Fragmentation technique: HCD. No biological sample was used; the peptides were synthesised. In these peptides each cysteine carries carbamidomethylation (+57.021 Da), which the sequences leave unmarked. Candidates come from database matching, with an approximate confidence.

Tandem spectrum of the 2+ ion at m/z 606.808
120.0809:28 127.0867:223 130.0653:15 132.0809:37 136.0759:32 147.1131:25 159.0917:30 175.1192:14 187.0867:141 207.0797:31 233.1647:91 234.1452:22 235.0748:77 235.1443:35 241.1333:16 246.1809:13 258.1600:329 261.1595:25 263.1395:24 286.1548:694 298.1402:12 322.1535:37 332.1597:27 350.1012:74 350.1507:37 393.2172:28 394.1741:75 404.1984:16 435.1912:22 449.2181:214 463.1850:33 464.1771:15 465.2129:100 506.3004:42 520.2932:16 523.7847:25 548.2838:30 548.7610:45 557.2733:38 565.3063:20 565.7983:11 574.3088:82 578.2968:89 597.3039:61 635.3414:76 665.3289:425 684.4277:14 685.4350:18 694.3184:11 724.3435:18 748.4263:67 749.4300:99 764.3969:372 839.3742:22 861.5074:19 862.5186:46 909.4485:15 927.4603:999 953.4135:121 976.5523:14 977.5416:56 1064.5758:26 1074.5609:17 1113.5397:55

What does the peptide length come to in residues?
10 residues in total.

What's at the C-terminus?
K, that is, lysine.

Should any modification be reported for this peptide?
No, nothing to report.

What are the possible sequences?
  VWYVSLACSK [99%]

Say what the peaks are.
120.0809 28 n/a
127.0867 223 n/a
130.0653 15 n/a
132.0809 37 n/a
136.0759 32 imm(Y)
147.1131 25 y1+
159.0917 30 imm(W)
175.1192 14 n/a
187.0867 141 n/a
207.0797 31 n/a
233.1647 91 n/a
234.1452 22 y2+
235.0748 77 n/a
235.1443 35 int YV-CO
241.1333 16 n/a
246.1809 13 n/a
258.1600 329 a2+
261.1595 25 n/a
263.1395 24 int YV
286.1548 694 b2+
298.1402 12 n/a
322.1535 37 int WY-CO
332.1597 27 n/a
350.1012 74 n/a
350.1507 37 int WY
393.2172 28 n/a
394.1741 75 y3+
404.1984 16 n/a
435.1912 22 n/a
449.2181 214 b3+
463.1850 33 n/a
464.1771 15 n/a
465.2129 100 y4+
506.3004 42 n/a
520.2932 16 a4+
523.7847 25 n/a
548.2838 30 b4+
548.7610 45 y9-NH3++
557.2733 38 y9++
565.3063 20 n/a
565.7983 11 n/a
574.3088 82 n/a
578.2968 89 y5+
597.3039 61 n/a
635.3414 76 n/a
665.3289 425 y6+
684.4277 14 n/a
685.4350 18 n/a
694.3184 11 n/a
724.3435 18 n/a
748.4263 67 n/a
749.4300 99 n/a
764.3969 372 y7+
839.3742 22 n/a
861.5074 19 n/a
862.5186 46 n/a
909.4485 15 y8-H2O+
927.4603 999 y8+
953.4135 121 n/a
976.5523 14 n/a
977.5416 56 n/a
1064.5758 26 n/a
1074.5609 17 n/a
1113.5397 55 y9+

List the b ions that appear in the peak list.
b2, b3 and b4.

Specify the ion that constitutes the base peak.
The peak at m/z 927.4603 is y8+: the last 8 residues (YVSLACSK), charge 1+.